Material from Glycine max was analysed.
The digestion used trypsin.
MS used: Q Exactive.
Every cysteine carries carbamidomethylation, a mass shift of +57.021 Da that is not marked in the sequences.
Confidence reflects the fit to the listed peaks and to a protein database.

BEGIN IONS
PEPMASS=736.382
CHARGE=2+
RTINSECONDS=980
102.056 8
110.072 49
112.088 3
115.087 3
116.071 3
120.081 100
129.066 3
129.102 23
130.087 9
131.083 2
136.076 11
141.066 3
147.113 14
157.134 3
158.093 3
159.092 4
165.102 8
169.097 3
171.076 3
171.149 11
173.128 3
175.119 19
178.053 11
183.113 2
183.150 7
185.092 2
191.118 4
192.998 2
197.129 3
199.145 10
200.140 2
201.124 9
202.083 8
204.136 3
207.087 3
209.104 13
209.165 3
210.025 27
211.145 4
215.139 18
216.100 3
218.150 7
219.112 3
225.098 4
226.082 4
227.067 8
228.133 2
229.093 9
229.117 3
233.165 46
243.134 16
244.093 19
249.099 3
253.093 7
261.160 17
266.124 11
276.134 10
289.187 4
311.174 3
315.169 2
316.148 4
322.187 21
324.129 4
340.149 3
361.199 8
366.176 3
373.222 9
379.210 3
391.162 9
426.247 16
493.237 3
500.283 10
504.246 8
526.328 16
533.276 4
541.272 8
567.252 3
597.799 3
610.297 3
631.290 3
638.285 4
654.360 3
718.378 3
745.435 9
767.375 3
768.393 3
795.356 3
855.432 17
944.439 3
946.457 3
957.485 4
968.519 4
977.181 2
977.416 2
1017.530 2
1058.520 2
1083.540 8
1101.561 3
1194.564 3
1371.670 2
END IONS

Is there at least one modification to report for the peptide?
None to report.

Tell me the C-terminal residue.
Lysine (K).

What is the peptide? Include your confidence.
1. LFQDISNLDHAAK, probability 0.99

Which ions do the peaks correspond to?
147.11 is y1+ +K; 218.15 is y2+ +A; 289.19 is y3+ +A; 426.25 is y4+ +H; 541.27 is y5+ +D; 654.36 is y6+ +L; 768.39 is y7+ +N; 855.43 is y8+ +S; 968.52 is y9+ +I; 1083.54 is y10+ +D; 261.16 is b2+ +LF; 504.25 is b4+ +QD; 129.10 is y1-H2O+; 130.09 is y1-NH3+; 200.14 is y2-H2O+; 201.12 is y2-NH3+; 533.28 is y10-H2O++; 1194.56 is y11-NH3+; 233.17 is a2+; 202.08 is int. SN; 209.10 is int. HA; 216.10 is int. QD-CO; 225.10 is int. DH-CO; 228.13 is int. NL; 229.12 is int. DI; 244.09 is int. QD; 253.09 is int. DH; 276.13 is int. FQ; 315.17 is int. ISN; 316.15 is int. DIS; 324.13 is int. DHA; 366.18 is int. LDH; 391.16 is int. FQD; 110.07 is imm H; 120.08 is imm F

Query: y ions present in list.
y1, y2, y3, y4, y5, y6, y7, y8, y9 and y10.